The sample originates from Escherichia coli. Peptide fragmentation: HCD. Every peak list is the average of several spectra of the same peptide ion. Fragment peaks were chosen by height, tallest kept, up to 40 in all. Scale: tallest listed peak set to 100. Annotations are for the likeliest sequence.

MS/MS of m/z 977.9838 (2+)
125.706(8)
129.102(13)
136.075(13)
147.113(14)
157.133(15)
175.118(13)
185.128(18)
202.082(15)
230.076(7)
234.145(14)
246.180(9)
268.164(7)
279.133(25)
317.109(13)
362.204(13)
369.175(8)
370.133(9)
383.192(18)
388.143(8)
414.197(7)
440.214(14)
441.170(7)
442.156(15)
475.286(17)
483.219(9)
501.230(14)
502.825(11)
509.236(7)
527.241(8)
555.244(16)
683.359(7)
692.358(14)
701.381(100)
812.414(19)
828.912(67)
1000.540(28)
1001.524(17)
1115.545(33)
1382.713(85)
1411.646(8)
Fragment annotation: y1-H2O at 129.102, y1 at 147.113, a2 at 157.133, b2 at 185.128, y2 at 234.145, internal-PAV at 268.164, y3 at 362.204, internal-PAVD at 383.192, internal-PAVDG at 440.214, y4 at 475.286, b6-H2O at 555.244, y6 at 701.381, y7-H2O at 812.414, y13 at 1382.713
Putative IDs:
1. ALDN[Deamidated]SAPAVDGIEPELQSK [99%]
Mods: deamidation on N4
Matched intensity: 49%
Bonds covered: 7 of 18
Protein: NADH-quinone oxidoreductase subunit G (nuoG, P33602)
Order not shown by the fragments: A1-L2, D3-A6, P7-E13, P14-E15